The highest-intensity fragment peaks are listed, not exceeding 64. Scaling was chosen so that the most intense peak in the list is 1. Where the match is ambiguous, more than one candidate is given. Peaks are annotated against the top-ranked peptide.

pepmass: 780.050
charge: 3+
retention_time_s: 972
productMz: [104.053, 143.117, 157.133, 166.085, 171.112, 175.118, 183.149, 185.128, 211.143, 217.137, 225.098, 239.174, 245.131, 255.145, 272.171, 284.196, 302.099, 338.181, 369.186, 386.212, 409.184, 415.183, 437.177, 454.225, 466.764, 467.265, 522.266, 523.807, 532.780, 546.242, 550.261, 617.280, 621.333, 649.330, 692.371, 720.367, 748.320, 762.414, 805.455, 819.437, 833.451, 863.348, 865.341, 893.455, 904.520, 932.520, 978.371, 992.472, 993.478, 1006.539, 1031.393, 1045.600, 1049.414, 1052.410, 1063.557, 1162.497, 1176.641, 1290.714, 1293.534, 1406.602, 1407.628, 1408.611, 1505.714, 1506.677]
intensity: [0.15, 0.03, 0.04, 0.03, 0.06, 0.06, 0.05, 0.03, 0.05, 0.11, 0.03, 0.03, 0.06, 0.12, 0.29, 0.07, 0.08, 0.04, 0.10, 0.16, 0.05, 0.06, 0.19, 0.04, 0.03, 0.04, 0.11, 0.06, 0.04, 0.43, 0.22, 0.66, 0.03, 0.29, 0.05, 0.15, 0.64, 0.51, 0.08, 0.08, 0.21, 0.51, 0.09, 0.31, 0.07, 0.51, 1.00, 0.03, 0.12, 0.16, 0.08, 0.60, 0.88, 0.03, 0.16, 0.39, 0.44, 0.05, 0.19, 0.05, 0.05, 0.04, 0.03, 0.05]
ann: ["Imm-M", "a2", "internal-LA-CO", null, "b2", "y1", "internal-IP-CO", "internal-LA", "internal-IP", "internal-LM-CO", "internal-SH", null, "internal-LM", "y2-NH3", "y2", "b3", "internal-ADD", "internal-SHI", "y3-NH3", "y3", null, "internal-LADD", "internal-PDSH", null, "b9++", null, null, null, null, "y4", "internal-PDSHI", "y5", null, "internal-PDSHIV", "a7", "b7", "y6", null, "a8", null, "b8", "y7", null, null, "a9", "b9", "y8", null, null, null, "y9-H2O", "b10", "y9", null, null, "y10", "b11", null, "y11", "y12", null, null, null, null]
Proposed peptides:
1. LGIPDSHIVLMLADDMAC[+57.0215]NPR	0.99
Chemical formula: C99H164N28O31S3
Backbone bonds with an ion: 16 of 20
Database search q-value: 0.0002
Residues whose order the peaks leave open: L1-G2, P4-H7

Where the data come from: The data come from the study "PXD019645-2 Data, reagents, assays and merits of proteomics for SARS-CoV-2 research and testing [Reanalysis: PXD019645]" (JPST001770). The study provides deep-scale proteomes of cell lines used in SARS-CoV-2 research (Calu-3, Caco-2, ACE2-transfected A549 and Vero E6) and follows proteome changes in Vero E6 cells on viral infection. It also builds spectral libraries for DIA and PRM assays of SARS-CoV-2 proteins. Proteolysis was carried out with trypsin. MS instrument: Orbitrap Fusion Lumos.